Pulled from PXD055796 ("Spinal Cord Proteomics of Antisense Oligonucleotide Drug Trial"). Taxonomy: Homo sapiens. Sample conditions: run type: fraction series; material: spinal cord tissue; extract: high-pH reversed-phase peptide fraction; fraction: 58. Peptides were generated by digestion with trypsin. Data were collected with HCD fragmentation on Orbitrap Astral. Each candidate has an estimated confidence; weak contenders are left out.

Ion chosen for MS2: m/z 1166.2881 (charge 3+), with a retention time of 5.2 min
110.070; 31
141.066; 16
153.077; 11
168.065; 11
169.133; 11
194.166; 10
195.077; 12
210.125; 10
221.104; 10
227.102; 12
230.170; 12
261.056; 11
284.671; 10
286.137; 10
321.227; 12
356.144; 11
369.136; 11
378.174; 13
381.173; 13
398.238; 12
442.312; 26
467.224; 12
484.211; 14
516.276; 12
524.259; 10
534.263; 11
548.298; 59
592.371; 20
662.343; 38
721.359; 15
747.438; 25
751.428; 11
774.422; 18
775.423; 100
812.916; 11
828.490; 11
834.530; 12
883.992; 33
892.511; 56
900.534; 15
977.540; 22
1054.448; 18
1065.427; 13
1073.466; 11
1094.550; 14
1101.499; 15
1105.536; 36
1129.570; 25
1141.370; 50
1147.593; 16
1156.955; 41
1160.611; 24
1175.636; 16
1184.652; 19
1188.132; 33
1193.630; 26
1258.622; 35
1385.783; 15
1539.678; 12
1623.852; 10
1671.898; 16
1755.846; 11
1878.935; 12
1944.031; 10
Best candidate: (+304.21)-AGDNIPEEQPVASTPTTVSDGENK(+304.21)K(+304.21)
Est. probability: 90%
Other candidates: none in contention
PTMs: a TMTpro tag on the N-terminus, a TMTpro tag on K24 and a TMTpro tag on K25
Calculated monoisotopic mass: 3495.8515 Da
Precursor mass error: -2.6 ppm
Intensity explained: 37%
Bond coverage: 8 of 24
From protein: Thioredoxin-related transmembrane protein 2 (TMX2, Q9Y320)
Position in protein: 270-294
Protein's organism: Homo sapiens
Precursor neutral mass: 3495.842 Da
Stretches of unproven order: A1-D3, P6-Q9, P10-T14, P15-V18, S19-D20, G21-N23
Identified fragments:
110.070; 31 (?)
141.066; 16 (?)
153.077; 11 (?)
168.065; 11 (?)
169.133; 11 (?)
194.166; 10 (?)
195.077; 12 (?)
210.125; 10 (?)
221.104; 10 (?)
227.102; 12 (?)
230.170; 12 (?)
261.056; 11 (?)
284.671; 10 (?)
286.137; 10 (internal STP)
321.227; 12 (?)
356.144; 11 (internal PEE)
369.136; 11 (?)
378.174; 13 (?)
381.173; 13 (?)
398.238; 12 (?)
442.312; 26 (y2 2+)
467.224; 12 (?)
484.211; 14 (?)
516.276; 12 (?)
524.259; 10 (?)
534.263; 11 (?)
548.298; 59 (b3)
592.371; 20 (y5 2+)
662.343; 38 (b4)
721.359; 15 (?)
747.438; 25 (?)
751.428; 11 (?)
774.422; 18 (?)
775.423; 100 (b5)
812.916; 11 (?)
828.490; 11 (?)
834.530; 12 (?)
883.992; 33 (y11-NH3 2+)
892.511; 56 (y11 2+)
900.534; 15 (?)
977.540; 22 (y13-H2O 2+)
1054.448; 18 (?)
1065.427; 13 (?)
1073.466; 11 (?)
1094.550; 14 (?)
1101.499; 15 (?)
1105.536; 36 (?)
1129.570; 25 (?)
1141.370; 50 (?)
1147.593; 16 (?)
1156.955; 41 (?)
1160.611; 24 (precursor-NH3 3+)
1175.636; 16 (y17-NH3 2+)
1184.652; 19 (?)
1188.132; 33 (?)
1193.630; 26 (?)
1258.622; 35 (b9)
1385.783; 15 (y7)
1539.678; 12 (?)
1623.852; 10 (?)
1671.898; 16 (?)
1755.846; 11 (?)
1878.935; 12 (?)
1944.031; 10 (?)